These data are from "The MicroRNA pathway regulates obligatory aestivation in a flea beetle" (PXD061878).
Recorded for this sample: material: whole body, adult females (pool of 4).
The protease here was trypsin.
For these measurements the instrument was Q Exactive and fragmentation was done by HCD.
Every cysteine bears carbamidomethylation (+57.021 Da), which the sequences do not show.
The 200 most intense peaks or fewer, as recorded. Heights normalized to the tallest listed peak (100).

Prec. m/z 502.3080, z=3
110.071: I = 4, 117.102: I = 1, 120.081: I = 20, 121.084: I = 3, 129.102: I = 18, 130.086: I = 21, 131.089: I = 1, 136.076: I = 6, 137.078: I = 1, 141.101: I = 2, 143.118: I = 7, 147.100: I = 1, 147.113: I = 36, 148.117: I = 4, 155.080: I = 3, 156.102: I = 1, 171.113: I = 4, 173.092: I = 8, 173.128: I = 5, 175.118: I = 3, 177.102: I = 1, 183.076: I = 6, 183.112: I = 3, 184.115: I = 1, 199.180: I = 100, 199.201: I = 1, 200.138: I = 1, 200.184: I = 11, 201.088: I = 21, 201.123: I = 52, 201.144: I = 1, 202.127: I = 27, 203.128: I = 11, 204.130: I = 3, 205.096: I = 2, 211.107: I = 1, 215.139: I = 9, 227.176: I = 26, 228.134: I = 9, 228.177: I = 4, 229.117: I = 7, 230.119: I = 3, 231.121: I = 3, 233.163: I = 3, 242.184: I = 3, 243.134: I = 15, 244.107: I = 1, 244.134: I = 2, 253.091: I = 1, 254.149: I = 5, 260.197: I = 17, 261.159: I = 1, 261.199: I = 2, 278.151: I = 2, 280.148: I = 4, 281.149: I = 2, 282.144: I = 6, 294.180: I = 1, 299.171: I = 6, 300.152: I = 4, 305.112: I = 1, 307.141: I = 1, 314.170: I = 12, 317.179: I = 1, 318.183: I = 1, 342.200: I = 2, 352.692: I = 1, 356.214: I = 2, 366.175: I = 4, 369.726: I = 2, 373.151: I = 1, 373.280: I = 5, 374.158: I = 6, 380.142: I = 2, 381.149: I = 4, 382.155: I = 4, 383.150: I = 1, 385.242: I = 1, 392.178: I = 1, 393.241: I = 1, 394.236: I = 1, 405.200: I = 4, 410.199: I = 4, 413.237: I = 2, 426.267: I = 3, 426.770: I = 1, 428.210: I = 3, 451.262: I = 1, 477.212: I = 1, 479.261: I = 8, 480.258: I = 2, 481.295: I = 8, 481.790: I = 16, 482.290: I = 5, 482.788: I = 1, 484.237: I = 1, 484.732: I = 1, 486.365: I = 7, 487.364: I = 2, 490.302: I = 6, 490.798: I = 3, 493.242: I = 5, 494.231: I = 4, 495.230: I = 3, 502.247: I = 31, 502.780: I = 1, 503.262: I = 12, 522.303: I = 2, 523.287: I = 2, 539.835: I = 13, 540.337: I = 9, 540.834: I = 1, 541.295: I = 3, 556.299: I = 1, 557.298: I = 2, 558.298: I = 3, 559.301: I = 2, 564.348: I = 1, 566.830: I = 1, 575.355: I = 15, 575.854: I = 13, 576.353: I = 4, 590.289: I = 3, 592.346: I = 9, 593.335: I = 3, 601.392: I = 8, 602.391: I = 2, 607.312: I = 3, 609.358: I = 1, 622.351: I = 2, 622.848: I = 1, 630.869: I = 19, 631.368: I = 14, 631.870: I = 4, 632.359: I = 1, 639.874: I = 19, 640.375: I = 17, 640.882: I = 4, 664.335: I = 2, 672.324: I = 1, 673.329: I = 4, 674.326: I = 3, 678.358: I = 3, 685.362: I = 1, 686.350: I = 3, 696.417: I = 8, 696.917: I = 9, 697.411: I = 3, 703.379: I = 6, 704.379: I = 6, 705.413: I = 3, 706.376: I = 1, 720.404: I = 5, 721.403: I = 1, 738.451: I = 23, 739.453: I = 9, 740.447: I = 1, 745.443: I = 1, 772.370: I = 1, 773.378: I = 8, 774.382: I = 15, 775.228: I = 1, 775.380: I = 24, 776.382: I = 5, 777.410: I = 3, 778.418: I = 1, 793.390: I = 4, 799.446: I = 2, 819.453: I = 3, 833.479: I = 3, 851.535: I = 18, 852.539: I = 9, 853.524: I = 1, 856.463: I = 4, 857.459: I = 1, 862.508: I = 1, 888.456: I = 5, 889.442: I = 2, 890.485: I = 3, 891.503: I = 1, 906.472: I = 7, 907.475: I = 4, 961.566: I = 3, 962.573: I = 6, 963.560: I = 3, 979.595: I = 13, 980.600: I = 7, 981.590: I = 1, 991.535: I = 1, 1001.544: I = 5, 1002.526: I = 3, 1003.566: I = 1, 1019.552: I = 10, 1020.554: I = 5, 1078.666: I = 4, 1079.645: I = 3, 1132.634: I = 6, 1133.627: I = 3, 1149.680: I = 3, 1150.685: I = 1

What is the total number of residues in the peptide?
The peptide is 13 residues long.

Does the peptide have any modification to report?
No.

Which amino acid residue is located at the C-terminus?
Lysine, K.

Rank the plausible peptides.
LLEAVQLHDLLIK
Match probability: 99%
Next best: none close

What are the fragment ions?
199.180 [a2], 201.123 [internal-DL-CO], 147.113 [y1], 227.176 [b2], 738.451 [y6], 130.086 [y1-NH3], 201.088 [internal-EA], 639.874 [y11++], 630.869 [y11-H2O++], 129.102 [y1-H2O], 851.535 [y7], 260.197 [y2], 640.375 [y11++ M+1], 481.790 [y8-NH3++], 575.355 [y10++], 243.134 [internal-LE], 631.368 [y11-H2O++ M+1], 575.854 [y10++ M+1], 539.835 [y9++], 979.595 [y8], 314.170 [internal-LEA], 200.184 [a2 M+1], 1019.552 [b9], 215.139 [internal-LE-CO], 228.134 [internal-VQ], 696.917 [y12++ M+1], 540.337 [y9++ M+1], 739.453 [y6 M+1], 852.539 [y7 M+1], 481.295 [y8-H2O++], 601.392 [y5], 479.261 [internal-LHDL], 696.417 [y12++], 173.092 [internal-EA-CO], 980.600 [y8 M+1], 486.365 [y4], 143.118 [internal-AV-CO], 229.117 [internal-DL], 299.171 [internal-AVQ], 962.573 [y8-NH3], 183.076 [internal-EA-H2O], 490.302 [y8++], 1132.634 [b10], 1001.544 [b9-H2O], 373.280 [y3], 482.290 [y8-NH3++ M+1], 1020.554 [b9 M+1], 640.882 [y11++ M+2], 631.870 [y11-H2O++ M+2], 228.177 [b2 M+1], 576.353 [y10++ M+2], 1078.666 [y9], 366.175 [internal-LHD], 148.117 [y1 M+1], 110.071 [immonium H], 171.113 [internal-AV], 426.267 [y7++], 1002.526 [b9-NH3], 242.184 [y2-H2O], 487.364 [y4 M+1], 602.391 [y5 M+1], 369.726 [y6++], 342.200 [internal-DLL], 413.237 [internal-LEAV], 261.199 [y2 M+1], 356.214 [b3], 540.834 [y9++ M+2], 131.089 [y1-NH3 M+1], 482.788 [y8-NH3++ M+2], 253.091 [internal-HD], 200.138 [internal-VQ-CO], 426.770 [y7++ M+1]